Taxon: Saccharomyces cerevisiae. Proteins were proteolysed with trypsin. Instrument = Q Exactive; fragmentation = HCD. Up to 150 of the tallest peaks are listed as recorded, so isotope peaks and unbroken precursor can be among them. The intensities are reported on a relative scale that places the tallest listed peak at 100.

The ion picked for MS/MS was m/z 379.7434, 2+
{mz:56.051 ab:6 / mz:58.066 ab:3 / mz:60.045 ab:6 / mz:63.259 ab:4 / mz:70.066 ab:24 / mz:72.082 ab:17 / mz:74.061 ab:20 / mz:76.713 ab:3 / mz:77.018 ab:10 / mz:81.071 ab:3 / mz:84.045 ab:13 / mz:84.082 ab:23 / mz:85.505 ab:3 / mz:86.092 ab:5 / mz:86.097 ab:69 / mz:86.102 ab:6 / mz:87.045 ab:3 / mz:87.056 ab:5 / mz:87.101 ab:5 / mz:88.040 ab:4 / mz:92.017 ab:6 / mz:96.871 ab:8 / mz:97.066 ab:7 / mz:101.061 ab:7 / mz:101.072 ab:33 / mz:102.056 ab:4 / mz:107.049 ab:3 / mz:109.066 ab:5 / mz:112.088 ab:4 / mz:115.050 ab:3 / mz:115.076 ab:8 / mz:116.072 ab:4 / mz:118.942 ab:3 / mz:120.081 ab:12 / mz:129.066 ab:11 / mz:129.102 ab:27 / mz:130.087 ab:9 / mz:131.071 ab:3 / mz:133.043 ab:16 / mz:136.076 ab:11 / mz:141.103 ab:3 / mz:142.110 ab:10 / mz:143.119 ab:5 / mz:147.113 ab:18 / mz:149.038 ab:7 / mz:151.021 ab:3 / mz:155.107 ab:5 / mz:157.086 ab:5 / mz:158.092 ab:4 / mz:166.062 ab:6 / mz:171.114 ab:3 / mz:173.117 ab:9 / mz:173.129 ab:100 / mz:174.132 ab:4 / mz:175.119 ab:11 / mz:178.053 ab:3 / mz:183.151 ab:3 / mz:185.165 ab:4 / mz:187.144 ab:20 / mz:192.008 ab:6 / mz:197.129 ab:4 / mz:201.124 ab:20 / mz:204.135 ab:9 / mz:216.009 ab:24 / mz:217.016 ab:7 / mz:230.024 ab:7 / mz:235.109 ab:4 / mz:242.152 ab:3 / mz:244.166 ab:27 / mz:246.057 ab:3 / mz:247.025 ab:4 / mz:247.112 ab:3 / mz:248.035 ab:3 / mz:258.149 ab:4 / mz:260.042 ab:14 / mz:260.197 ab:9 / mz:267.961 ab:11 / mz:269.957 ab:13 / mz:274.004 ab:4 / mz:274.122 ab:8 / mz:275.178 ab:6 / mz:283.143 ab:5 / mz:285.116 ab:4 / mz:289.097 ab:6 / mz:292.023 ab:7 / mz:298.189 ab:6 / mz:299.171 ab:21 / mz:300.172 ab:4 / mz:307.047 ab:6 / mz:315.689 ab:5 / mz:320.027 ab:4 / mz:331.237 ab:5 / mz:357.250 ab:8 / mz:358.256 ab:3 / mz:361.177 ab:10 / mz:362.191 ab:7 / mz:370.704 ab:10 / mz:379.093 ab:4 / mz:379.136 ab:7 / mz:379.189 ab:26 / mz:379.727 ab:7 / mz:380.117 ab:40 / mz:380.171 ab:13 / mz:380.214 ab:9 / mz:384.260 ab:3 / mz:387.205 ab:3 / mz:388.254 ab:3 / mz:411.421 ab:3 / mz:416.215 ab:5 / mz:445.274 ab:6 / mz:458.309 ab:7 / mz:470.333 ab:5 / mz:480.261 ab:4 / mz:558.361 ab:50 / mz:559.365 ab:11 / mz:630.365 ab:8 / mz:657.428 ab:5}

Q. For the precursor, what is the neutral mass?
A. Applying (m/z − 1.00728) × 2 yields 757.472 Da.

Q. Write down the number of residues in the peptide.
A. 7 residues long.

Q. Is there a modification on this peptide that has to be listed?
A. No reportable modification.

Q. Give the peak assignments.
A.
147.113 → y1+
260.197 → y2+
331.237 → y3+
445.274 → y4+
558.361 → y5+
657.428 → y6+
201.124 → b2+
129.102 → y1-H2O+
130.087 → y1-NH3+
74.061 → a1+
173.129 → a2+
299.171 → INA internal
72.082 → immonium V
84.082 → immonium K-NH3
86.097 → immonium L/I
87.056 → immonium N
174.132 → a2+ isotope
300.172 → INA internal isotope
559.365 → y5+ isotope

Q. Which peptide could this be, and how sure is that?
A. TVINALK (near certain, 99%)

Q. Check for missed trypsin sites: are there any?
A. Missed sites: 0.

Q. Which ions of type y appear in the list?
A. y1, y2, y3, y4, y5 and y6.